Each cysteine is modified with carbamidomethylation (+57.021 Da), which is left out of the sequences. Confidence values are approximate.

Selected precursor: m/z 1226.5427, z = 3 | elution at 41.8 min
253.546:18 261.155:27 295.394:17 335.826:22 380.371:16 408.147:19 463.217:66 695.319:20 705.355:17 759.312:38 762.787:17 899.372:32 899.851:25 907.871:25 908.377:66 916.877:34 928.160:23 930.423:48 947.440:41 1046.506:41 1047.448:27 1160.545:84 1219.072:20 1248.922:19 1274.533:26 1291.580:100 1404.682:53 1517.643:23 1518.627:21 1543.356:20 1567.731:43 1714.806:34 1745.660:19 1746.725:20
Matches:
* DYLSEAHTENNNELDSMFYIMNVQNELSDNK: 90%
Mods: none
Molecular formula: C155H233N41O59S2
Calculated mass: 3676.5934 Da
Cleavages seen: 13 of 30
Measured neutral mass: 3676.606 Da
Stretches of unproven order: D1-N11, N12-E13, L14-S16, Q24-N25, E26-L27, S28-D29, N30-K31
Labelled peaks:
  261.155 y2
  463.217 y4
  705.355 y6
  759.312 b13++
  899.372 b8-H2O
  907.871 b16-H2O++
  908.377 b16-NH3++
  916.877 b16++
  930.423 y8-NH3
  947.440 y8
  1046.506 y9
  1160.545 y10
  1274.533 b11
  1291.580 y11
  1404.682 y12
  1517.643 b13
  1567.731 y13
  1714.806 y14

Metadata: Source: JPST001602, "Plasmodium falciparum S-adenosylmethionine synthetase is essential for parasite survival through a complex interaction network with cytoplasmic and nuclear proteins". Biotin labelling (50 µM); streptavidin bead enrichment; SP3 tryptic digestion; nanoLC on HSS-T3 C18 with a 40-min gradient; Orbitrap Exploris 480 positive-mode DDA Top10; label-free quantification in MaxQuant; three technical replicates. The protease used was trypsin. The method of fragmentation was HCD.